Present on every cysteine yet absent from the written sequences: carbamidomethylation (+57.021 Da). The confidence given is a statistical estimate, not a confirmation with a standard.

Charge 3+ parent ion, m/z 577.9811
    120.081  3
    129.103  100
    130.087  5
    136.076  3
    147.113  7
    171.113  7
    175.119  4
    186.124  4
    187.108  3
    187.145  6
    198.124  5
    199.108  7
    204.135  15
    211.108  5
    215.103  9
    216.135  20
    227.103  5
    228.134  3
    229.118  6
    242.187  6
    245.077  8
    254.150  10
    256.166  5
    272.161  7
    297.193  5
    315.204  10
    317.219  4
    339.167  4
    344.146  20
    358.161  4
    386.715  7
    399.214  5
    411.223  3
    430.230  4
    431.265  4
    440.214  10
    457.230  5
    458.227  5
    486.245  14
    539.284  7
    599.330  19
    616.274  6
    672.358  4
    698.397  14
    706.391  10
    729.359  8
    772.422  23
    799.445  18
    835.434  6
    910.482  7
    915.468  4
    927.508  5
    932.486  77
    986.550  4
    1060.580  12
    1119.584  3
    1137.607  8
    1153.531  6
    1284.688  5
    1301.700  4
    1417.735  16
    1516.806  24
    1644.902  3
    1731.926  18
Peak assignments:
120.081 → Imm-F
129.103 → y1-H2O
130.087 → y1-NH3
147.113 → y1
186.124 → y2-H2O
187.108 → y2-NH3
198.124 → b2-H2O
199.108 → b2-NH3
204.135 → y2
216.135 → b2
297.193 → b3-H2O
315.204 → b3
317.219 → y3
344.146 → int. VDE
358.161 → int. DEL
430.230 → b4
431.265 → y4
457.230 → int. VDEL
616.274 → int. PEFQN
672.358 → b6
706.391 → y6
729.359 → int. PEFQNI
835.434 → y7
915.468 → y8-NH3
932.486 → y8
1060.580 → y9
1284.688 → y11-H2O
1417.735 → y12
1516.806 → y13
1644.902 → y14
1731.926 → precursor
Call: SKVDELKPEFQNIGK
Reliability: 99%
Modifications: none; Monoisotopic mass: 1730.9203 Da; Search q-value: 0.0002; From protein: Guanine nucleotide-binding protein subunit beta-like protein (SMACR_07639, A0A8S9A073); Protein positions: 265-279; Neutral mass: 1730.921 Da; Residues the ladder does not order: E5-L6, F10-Q11

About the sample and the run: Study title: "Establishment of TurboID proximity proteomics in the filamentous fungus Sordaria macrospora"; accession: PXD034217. Source organism: Sordaria macrospora. Conditions of this sample: material: mycelium; medium: Sordaria Westergaard's medium with 50 nM biotin and 40 mg/L arginine; time: 4 days growth; treatment: biotin boost 10 µM, 30 min; extract: biotin affinity purification (Strep-Tactin). The enzyme used for digestion was trypsin. Source instrument: Q Exactive HF. Fragments with a clear isotope pattern were recalculated as singly charged ions.